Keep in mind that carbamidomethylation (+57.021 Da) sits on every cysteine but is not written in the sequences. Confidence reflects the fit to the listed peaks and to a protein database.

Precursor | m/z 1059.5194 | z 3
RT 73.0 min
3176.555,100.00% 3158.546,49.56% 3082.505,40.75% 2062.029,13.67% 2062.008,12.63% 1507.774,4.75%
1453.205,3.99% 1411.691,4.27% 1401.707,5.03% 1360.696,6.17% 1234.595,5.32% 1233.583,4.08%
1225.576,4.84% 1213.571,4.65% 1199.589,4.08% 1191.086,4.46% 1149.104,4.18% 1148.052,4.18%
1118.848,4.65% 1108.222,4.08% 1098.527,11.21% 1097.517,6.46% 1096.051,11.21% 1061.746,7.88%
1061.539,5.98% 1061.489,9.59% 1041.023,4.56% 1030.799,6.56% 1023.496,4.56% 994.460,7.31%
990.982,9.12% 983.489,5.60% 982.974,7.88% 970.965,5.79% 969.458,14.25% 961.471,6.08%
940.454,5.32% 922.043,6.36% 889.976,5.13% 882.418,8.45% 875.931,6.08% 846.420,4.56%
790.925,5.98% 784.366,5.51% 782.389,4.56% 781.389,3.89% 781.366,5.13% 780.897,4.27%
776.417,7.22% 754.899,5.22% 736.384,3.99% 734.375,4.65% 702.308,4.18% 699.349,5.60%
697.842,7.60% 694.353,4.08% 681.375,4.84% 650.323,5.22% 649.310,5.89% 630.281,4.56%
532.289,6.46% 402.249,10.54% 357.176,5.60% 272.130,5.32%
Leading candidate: NEITYIDKGVNFIAGDETVQSTSYEINR
Confidence: probable, 90%
Modified residues: none
Theoretical neutral mass: 3175.5310 Da
Share of listed intensity explained: 26%
Observed mass: 3175.536 Da
Order not shown by the fragments: N1-I3, T4-I6, D7-F12, A14-D16, Y24-E25, I26-R28
What each peak is:
3176.555,100.00%[?] 3158.546,49.56%[?] 3082.505,40.75%[?] 2062.029,13.67%[?] 2062.008,12.63%[b19-H2O] 1507.774,4.75%[b13]
1453.205,3.99%[?] 1411.691,4.27%[?] 1401.707,5.03%[y25-H2O^2] 1360.696,6.17%[?] 1234.595,5.32%[?] 1233.583,4.08%[b23-NH3^2]
1225.576,4.84%[?] 1213.571,4.65%[y22-NH3^2] 1199.589,4.08%[?] 1191.086,4.46%[?] 1149.104,4.18%[?] 1148.052,4.18%[b21^2]
1118.848,4.65%[?] 1108.222,4.08%[?] 1098.527,11.21%[?] 1097.517,6.46%[y9] 1096.051,11.21%[b20-NH3^2] 1061.746,7.88%[?]
1061.539,5.98%[?] 1061.489,9.59%[?] 1041.023,4.56%[?] 1030.799,6.56%[?] 1023.496,4.56%[?] 994.460,7.31%[?]
990.982,9.12%[b18^2] 983.489,5.60%[?] 982.974,7.88%[?] 970.965,5.79%[?] 969.458,14.25%[y8] 961.471,6.08%[?]
940.454,5.32%[b17^2] 922.043,6.36%[?] 889.976,5.13%[?] 882.418,8.45%[y7] 875.931,6.08%[b16^2] 846.420,4.56%[?]
790.925,5.98%[?] 784.366,5.51%[?] 782.389,4.56%[?] 781.389,3.89%[y6] 781.366,5.13%[?] 780.897,4.27%[b14-H2O^2]
776.417,7.22%[?] 754.899,5.22%[?] 736.384,3.99%[?] 734.375,4.65%[b6] 702.308,4.18%[?] 699.349,5.60%[?]
697.842,7.60%[b12^2] 694.353,4.08%[y5] 681.375,4.84%[?] 650.323,5.22%[?] 649.310,5.89%[y11^2] 630.281,4.56%[?]
532.289,6.46%[?] 402.249,10.54%[y3] 357.176,5.60%[b3] 272.130,5.32%[y2-NH3]

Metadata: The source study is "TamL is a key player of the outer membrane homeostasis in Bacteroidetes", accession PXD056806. Taxonomy: Flavobacterium johnsoniae. Recorded for this sample: medium: CYE medium. Protease used: trypsin. Tandem mass spectra were obtained on timsTOF Pro.